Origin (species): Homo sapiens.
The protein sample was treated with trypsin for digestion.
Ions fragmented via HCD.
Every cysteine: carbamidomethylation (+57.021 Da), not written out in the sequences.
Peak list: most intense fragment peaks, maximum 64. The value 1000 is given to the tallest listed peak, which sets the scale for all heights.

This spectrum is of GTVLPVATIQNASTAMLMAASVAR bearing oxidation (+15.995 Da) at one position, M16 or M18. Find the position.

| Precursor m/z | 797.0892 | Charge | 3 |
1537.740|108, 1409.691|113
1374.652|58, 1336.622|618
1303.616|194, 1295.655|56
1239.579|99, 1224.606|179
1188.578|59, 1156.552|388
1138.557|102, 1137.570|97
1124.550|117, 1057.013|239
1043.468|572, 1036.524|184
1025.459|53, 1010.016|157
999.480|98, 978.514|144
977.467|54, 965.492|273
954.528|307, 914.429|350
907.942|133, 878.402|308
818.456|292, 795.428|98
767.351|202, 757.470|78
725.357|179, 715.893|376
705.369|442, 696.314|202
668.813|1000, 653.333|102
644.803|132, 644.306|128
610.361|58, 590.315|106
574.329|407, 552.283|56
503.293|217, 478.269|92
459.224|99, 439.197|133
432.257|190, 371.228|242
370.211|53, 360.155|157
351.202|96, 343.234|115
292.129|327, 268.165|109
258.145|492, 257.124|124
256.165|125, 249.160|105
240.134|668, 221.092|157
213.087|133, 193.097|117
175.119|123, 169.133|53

With the modification on M16 there is a fit to y7 at 705.369 and y8 at 818.456; with it on M18 there is not. GTVLPVATIQNASTAM(ox)LMAASVAR, with M16 as the site.

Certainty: 0.99
Annotated peaks:
240.134 → b3-H2O
258.145 → b3
705.369 → y7
574.329 → y6
818.456 → y8
965.492 → y9
371.228 → b4
503.293 → y5
432.257 → y4
1036.524 → y10
1224.606 → y12
1010.016 → y20 2+
175.119 → y1
343.234 → a4
1409.691 → y14
268.165 → internal PVA
1537.740 → y15
1137.570 → y11
1295.655 → y13